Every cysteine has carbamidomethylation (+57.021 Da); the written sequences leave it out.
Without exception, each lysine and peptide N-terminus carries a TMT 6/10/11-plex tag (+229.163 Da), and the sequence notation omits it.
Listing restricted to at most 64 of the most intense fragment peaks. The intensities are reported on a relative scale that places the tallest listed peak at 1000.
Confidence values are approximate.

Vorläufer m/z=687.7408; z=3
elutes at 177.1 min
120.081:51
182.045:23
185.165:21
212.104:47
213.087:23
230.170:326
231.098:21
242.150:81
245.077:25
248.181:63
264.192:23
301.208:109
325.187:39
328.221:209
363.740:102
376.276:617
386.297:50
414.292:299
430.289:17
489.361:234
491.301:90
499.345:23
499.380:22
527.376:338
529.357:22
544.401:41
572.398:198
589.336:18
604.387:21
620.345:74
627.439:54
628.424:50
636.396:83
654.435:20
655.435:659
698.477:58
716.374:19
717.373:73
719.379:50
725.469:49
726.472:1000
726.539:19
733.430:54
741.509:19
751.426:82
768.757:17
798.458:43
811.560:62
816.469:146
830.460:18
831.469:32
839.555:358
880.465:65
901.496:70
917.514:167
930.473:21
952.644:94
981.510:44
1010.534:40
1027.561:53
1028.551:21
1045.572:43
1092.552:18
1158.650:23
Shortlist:
#1 ALLQAILQTEDM[Oxidation]LK (99%)
PTMs: oxidation on M12; Formula: C86[13C]8H163N19[15N]2O27S; Mass error: +2.4 ppm; Bonds covered: 13 of 13; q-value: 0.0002
Ion assignments:
120.081:51 = ?
182.045:23 = ?
185.165:21 = ?
212.104:47 = ?
213.087:23 = int TE-H2O
230.170:326 = whole tag
231.098:21 = int TE
242.150:81 = int LQ
245.077:25 = int ED
248.181:63 = ?
264.192:23 = ?
301.208:109 = b1
325.187:39 = ?
328.221:209 = ?
363.740:102 = ?
376.276:617 = y1
386.297:50 = a2
414.292:299 = b2
430.289:17 = ?
489.361:234 = y2
491.301:90 = ?
499.345:23 = ?
499.380:22 = a3
527.376:338 = b3
529.357:22 = ?
544.401:41 = ?
572.398:198 = y3-CH4SO
589.336:18 = ?
604.387:21 = ?
620.345:74 = ?
627.439:54 = a4
628.424:50 = ?
636.396:83 = y3
654.435:20 = ?
655.435:659 = b4
698.477:58 = a5
716.374:19 = ?
717.373:73 = ?
719.379:50 = ?
725.469:49 = ?
726.472:1000 = b5
726.539:19 = ?
733.430:54 = ?
741.509:19 = ?
751.426:82 = y4
768.757:17 = ?
798.458:43 = ?
811.560:62 = a6
816.469:146 = y5-CH4SO
830.460:18 = ?
831.469:32 = ?
839.555:358 = b6
880.465:65 = y5
901.496:70 = ?
917.514:167 = y6-CH4SO
930.473:21 = ?
952.644:94 = b7
981.510:44 = y6
1010.534:40 = ?
1027.561:53 = ?
1028.551:21 = ?
1045.572:43 = y7-CH4SO
1092.552:18 = y7-NH3
1158.650:23 = y8-CH4SO

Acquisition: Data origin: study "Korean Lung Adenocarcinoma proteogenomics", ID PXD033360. The sample analysed here came from Homo sapiens. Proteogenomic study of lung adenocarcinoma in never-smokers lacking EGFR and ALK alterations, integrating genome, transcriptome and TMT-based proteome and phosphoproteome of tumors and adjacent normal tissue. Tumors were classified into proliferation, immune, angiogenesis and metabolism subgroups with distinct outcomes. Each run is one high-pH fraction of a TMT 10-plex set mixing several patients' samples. Conditions of this sample: material: lung tissue; clinical group: never-smoker lung adenocarcinoma without EGFR or ALK alteration; extract: tryptic peptides, high-pH reversed-phase fraction, global proteome; fraction: 3. Digestion: trypsin. Measured on Q Exactive (HCD).